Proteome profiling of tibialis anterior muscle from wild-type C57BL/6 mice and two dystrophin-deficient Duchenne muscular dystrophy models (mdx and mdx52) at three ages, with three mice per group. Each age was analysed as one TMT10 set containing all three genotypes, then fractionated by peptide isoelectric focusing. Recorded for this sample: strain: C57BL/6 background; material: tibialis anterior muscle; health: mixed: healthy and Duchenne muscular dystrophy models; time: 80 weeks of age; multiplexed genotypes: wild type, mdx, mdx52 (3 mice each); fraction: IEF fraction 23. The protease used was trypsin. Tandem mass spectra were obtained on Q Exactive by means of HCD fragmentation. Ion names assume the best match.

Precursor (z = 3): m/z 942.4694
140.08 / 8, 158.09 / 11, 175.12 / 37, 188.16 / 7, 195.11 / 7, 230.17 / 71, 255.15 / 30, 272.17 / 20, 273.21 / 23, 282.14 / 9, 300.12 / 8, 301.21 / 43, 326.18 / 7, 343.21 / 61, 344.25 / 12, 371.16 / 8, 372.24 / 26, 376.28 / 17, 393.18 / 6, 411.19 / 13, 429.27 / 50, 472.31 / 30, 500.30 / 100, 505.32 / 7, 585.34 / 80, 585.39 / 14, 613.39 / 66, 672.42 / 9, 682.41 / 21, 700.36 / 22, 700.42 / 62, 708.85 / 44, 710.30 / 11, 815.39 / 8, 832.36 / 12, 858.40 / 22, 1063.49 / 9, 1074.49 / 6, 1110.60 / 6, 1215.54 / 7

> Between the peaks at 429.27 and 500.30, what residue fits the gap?
That is a gap of 71.03, so it matches alanine (A) (residue mass 71.04).

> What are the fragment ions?
158.09: y1-NH3
175.12: y1
195.11: PP internal
230.17: intact tag
255.15: y2-NH3
272.17: y2
273.21: a1
282.14: SPP internal
300.12: PSD internal
301.21: b1
326.18: y3-NH3
343.21: y3
344.25: a2
371.16: PSDA internal
372.24: b2
411.19: PPSE internal
429.27: b3
472.31: a4
500.30: b4
585.34: y5
585.39: a5
613.39: b5
672.42: a6
682.41: b6-H2O
700.36: y6
700.42: b6
708.85: y12++
815.39: y7
858.40: y15++
1063.49: y19++
1110.60: b10
1215.54: y10-NH3

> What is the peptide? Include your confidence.
1. [TMT6plex]-AAGAISPPSEPSDAITC[Carbamidomethyl]RDDLEAPR - near certain

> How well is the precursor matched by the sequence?
The calculated m/z is 942.4694, so the error is 0.0 ppm.